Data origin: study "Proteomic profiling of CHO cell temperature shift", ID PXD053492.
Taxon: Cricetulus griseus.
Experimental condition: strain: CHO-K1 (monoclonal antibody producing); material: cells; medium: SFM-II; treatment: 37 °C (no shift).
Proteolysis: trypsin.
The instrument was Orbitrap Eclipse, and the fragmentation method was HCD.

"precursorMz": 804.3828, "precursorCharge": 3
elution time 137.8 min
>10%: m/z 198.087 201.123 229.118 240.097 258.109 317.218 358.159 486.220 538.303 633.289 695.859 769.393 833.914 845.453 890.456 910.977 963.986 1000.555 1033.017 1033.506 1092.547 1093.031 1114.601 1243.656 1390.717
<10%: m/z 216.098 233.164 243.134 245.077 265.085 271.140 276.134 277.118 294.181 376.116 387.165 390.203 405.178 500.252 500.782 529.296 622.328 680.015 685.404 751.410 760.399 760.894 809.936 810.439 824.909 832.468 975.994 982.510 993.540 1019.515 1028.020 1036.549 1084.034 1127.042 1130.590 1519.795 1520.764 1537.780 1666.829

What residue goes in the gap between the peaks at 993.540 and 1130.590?
Delta = 137.050; match: histidine (H) (residue mass 137.059).

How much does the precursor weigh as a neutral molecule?
From (m/z − 1.00728) × 3 we get 2410.127 Da.

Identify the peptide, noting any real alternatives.
ASGMDEMAVEFLHELNVPFFK [99%]

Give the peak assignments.
538.303: y4, 198.087: b3-H2O, 845.453: y14++, 910.977: y15++, 1033.017: y17++, 1130.590: y9, 294.181: y2, 810.439: y13++ 13C, 760.894: y12++ 13C, 993.540: y8, 1127.042: y19++, 760.399: y12++, 216.098: b3, 1519.795: y12, 809.936: y13++, 751.410: y6